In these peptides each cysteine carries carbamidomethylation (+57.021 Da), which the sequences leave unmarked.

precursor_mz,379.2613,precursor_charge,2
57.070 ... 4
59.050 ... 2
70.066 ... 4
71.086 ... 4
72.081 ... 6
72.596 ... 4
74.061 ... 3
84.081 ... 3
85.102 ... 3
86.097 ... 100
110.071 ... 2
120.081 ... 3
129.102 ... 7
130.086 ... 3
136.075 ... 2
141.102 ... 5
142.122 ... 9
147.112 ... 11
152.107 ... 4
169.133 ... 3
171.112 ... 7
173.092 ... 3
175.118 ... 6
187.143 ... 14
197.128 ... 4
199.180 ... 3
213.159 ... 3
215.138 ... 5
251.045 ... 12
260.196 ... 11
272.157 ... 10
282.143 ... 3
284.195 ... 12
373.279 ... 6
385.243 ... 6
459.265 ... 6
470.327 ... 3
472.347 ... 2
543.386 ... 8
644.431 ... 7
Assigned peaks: 147.112 y1+ | 260.196 y2+ | 373.279 y3+ | 472.347 y4+ | 543.386 y5+ | 644.431 y6+ | 215.138 b2+ | 385.243 b4+ | 129.102 y1-H2O+ | 130.086 y1-NH3+ | 197.128 b2-H2O+ | 187.143 a2+ | 171.112 AV internal | 173.092 TA internal | 213.159 VL internal | 272.157 TAV internal | 284.195 AVL internal | 72.081 V immonium | 74.061 T immonium | 84.081 K-NH3 immonium | 86.097 L/I immonium
Best match: LTAVLIK
Confidence: secure, 99%
Other possibilities: n/a
Modified residues: none; Theoretical neutral mass: 756.5109 Da; Mass error: -3.8 ppm; Intensity explained: 73%; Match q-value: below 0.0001; Source protein: Putative (Glutamate-ammonia-ligase) adenylyltransferase, subunit A (Modular protein) (NITMOv2_1289, A0A0K2GAU2); Position in protein: 279-285; Taxon: Nitrospira moscoviensis; Measured neutral mass: 756.508 Da; Residues whose order the peaks leave open: none

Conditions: The sample was prepared from Nitrospira moscoviensis. Deep discovery proteomics of the nitrite-oxidizing bacterium Nitrospira moscoviensis grown on nitrite in a membrane bioreactor, to confirm expression of a genome-scale metabolic model. A soluble/whole-cell protein digest was split into 8 high pH reversed-phase fractions, and a membrane protein fraction was digested with five protease schemes; each was injected in duplicate. Experimental condition: run type: fraction series; strain: M-1; genome: NZ_CP011801.1; material: cells; medium: NOB mineral salts medium with nitrite; setting: membrane bioreactor, steady state; extract: soluble protein fraction, high pH reversed-phase fractionated; fraction: high pH fraction 8. Digestion was done with trypsin. Acquisition was done on Q Exactive.